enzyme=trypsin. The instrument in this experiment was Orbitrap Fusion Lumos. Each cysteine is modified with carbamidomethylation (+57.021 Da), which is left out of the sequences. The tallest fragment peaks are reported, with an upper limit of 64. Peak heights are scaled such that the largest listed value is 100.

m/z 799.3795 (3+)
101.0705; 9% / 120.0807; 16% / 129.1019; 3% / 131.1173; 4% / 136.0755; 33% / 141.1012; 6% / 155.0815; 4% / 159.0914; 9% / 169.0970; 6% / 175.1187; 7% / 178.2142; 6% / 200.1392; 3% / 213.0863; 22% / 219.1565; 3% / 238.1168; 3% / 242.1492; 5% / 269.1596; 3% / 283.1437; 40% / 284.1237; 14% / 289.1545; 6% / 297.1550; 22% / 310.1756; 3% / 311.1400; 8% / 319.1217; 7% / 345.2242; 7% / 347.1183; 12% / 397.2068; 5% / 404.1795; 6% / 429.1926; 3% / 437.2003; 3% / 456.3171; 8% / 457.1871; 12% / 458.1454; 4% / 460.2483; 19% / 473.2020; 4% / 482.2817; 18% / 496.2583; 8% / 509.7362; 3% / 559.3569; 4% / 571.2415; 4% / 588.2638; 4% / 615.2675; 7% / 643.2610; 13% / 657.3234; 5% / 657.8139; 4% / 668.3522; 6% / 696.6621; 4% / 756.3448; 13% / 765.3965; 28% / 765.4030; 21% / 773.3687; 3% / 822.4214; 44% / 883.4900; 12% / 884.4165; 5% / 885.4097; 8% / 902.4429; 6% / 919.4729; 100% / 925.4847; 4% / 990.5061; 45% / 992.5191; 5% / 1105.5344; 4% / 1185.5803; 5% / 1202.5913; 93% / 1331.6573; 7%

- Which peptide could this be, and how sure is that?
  {"YFPAQCWLQPDAPGPGEHGLR": "secure, 99%"}

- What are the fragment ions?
  919.4729,y9+
1202.5913,y12+
990.5061,y10+
822.4214,y8+
283.1437,a2+
136.0755,Imm-Y
297.1550,int. PAQ
213.0863,int. PD
765.4030,y7+
460.2483,y9++
482.2817,y4+
120.0807,Imm-F
284.1237,int. PDA
756.3448,int. PAQCWL
643.2610,int. PAQCW
457.1871,int. PAQC
347.1183,int. CW
159.0914,Imm-W
101.0705,Imm-Q
311.1400,b2+
345.2242,y3+
175.1187,y1+
319.1217,int. CW-CO
668.3522,y6+
141.1012,int. PA-CO
169.0970,int. PA
902.4429,y9-NH3+
242.1492,int. LQ
657.3234,y13-NH3++
1185.5803,y12-NH3+
1105.5344,y11+
588.2638,int. QCWL
155.0815,int. PG

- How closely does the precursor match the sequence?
  Calculation gives m/z 799.3795, hence an error of 0.0 ppm.

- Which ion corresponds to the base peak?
  The peak at m/z 919.4729 is y9+: the last 9 residues (PGPGEHGLR), charge 1+.

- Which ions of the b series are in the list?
  b2.

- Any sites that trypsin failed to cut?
  It has none.